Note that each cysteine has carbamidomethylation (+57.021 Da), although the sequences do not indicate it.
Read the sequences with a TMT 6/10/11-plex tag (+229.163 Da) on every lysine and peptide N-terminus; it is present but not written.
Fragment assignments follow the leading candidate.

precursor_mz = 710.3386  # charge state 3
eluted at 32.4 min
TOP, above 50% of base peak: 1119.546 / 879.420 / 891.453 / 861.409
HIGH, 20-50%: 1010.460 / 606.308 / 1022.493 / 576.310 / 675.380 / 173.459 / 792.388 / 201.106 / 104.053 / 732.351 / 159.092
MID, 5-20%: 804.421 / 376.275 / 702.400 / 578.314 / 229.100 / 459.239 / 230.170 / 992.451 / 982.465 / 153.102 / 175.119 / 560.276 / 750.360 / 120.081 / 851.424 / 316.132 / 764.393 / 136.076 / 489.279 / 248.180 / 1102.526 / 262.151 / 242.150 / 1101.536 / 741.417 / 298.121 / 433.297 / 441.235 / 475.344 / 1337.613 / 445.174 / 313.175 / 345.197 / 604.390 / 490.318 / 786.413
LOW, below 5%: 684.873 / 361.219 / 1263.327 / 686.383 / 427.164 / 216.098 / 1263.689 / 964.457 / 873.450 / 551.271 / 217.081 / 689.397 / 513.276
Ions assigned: 1119.55 is y10+, 879.42 is b5+, 891.45 is y8+, 861.41 is b5-H2O+, 1010.46 is b6+, 606.31 is b3+, 1022.49 is y9+, 576.31 is y5+, 675.38 is y6+, 792.39 is b4+, 201.11 is internal-MP-CO, 104.05 is immonium M, 159.09 is immonium W, 804.42 is y7+, 578.31 is a3+, 229.10 is internal-MP, 459.24 is b2+, 230.17 is intact tag, 992.45 is b6-H2O+, 982.47 is a6+, 175.12 is y1+, 560.28 is y10++, 120.08 is immonium F, 851.42 is a5+, 316.13 is internal-SMP, 764.39 is a4+, 489.28 is y4+, 1102.53 is y10-NH3+, 262.15 is y2+, 1101.54 is y10-H2O+, 298.12 is internal-SMP-H2O, 1337.61 is y12+, 445.17 is internal-PMSE, 345.20 is b1+, 786.41 is y7-H2O+, 361.22 is y3+, 216.10 is internal-SQ, 873.45 is y8-H2O+, 551.27 is y10-H2O++, 217.08 is internal-SE
Best hit: DNFWSMPMSEVSQVSR
Certainty: 0.99
Modifications: only the fixed ones
Molecular formula: C89[13C]4H142N23[15N]O29S2
Intensity explained: 80%
Bonds covered: 15 of 15
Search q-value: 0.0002
Species: Homo sapiens
Neutral mass: 2127.994 Da

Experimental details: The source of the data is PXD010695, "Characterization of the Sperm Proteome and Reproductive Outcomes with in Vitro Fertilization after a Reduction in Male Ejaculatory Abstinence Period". Sample species: Homo sapiens. Sample details: material: sperm from semen; clinical group: normal. The sample was digested using trypsin. Fragmentation by HCD; spectra measured on Orbitrap Fusion.